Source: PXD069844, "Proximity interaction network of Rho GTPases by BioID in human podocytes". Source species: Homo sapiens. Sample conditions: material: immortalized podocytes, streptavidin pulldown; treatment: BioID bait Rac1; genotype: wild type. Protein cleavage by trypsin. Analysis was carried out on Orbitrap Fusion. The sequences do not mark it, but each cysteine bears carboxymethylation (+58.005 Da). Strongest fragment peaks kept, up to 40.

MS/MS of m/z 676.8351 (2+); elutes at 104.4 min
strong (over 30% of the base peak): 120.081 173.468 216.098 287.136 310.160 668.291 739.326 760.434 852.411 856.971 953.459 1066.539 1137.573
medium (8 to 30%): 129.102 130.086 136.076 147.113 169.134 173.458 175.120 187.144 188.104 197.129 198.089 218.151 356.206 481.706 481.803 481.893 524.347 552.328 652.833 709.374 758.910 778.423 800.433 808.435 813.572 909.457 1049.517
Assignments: 120.08 is immonium F | 175.12 is y1 | 188.10 is a2 | 198.09 is b2-H2O | 216.10 is b2 | 287.14 is b3 | 668.29 is y5 | 739.33 is y6 | 852.41 is y7 | 953.46 is y8 | 1049.52 is y9-NH3 | 1066.54 is y9 | 1137.57 is y10
Leading candidate: NTALTLACFQGR (confidence 0.99)
Elemental formula: C57H93N17O19S
Calculated mass: 1351.6554 Da
Intensity explained: 50%